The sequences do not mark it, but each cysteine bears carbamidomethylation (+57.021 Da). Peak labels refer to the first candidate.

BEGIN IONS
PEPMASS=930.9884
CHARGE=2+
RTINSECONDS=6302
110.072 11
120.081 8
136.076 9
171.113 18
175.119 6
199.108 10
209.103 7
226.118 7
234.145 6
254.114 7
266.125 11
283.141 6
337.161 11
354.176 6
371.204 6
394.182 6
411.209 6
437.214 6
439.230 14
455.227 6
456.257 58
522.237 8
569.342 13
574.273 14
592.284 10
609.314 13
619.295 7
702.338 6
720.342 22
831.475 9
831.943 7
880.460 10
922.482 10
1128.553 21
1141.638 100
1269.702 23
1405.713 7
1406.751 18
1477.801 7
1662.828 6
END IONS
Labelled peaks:
* 175.12 = y(1)
* 456.26 = y(4)
* 569.34 = y(5)
* 831.48 = y(7)
* 1141.64 = y(10)
* 1269.70 = y(11)
* 1406.75 = y(12)
* 1477.80 = y(13)
* 831.94 = y(15)(2+)
* 880.46 = y(16)(2+)
* 199.11 = b(2)
* 455.23 = b(5)
* 592.28 = b(6)
* 720.34 = b(7)
* 1405.71 = b(13)
* 439.23 = y(4)-NH3
* 437.21 = b(5)-H2O
* 574.27 = b(6)-H2O
* 702.34 = b(7)-H2O
* 171.11 = a(2)
* 922.48 = parent-NH3(2+)
* 209.10 = internal AH
* 226.12 = internal QP
* 266.13 = internal HQ
* 283.14 = internal PGQ
* 337.16 = internal QAH
* 354.18 = internal PGQA
* 394.18 = internal GQAH
* 619.30 = internal PGQAHQ
* 110.07 = H immonium
* 136.08 = Y immonium
What it could be:
1. TPGQAHQPNVYVLPPSR | 0.99
PTMs: none
Calculated mass: 1859.9642 Da
Precursor mass error: -1.1 ppm
Backbone bonds with an ion: 10 of 16
Observed mass: 1859.962 Da

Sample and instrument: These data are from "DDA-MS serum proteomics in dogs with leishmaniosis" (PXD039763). The material is from Canis lupus familiaris. Serum from healthy and Leishmania-infected dogs was pooled and processed by enrichment and fractionation to build a DDA spectral library for later SWATH-MS. The sample: material: serum; extract: SCX elution 100 mM NH4HCO3. Enzyme: trypsin. Spectra were acquired on Q Exactive.